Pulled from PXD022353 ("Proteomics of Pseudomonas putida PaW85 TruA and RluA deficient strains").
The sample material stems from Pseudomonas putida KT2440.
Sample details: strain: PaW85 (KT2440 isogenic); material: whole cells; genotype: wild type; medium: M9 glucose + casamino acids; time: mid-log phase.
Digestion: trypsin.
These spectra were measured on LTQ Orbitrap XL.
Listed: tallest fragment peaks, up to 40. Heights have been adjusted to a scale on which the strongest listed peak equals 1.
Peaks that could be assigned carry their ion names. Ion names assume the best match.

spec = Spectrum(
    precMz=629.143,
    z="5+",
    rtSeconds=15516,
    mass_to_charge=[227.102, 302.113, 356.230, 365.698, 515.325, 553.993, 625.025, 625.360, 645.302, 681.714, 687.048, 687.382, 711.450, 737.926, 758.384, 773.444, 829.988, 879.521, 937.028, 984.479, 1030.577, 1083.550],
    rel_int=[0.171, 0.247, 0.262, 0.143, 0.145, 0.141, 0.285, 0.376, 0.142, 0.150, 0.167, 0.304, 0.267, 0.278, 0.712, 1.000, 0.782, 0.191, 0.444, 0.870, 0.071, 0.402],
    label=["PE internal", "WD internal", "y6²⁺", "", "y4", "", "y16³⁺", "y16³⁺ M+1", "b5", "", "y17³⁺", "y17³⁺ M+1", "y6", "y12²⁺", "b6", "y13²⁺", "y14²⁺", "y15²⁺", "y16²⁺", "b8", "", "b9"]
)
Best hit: MVERELPEVWDVLAEVIREHPVLLNR (90%)
Modifications: none
Bonds covered: 11 of 25
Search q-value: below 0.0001
Protein: DNA-directed RNA polymerase subunit beta' (rpoC, Q88QP1)
Taxon: Pseudomonas putida
Measured neutral mass: 3140.679 Da
Order not shown by the fragments: M1-E5, P7-E8, E15-H20, P21-V22, L23-R26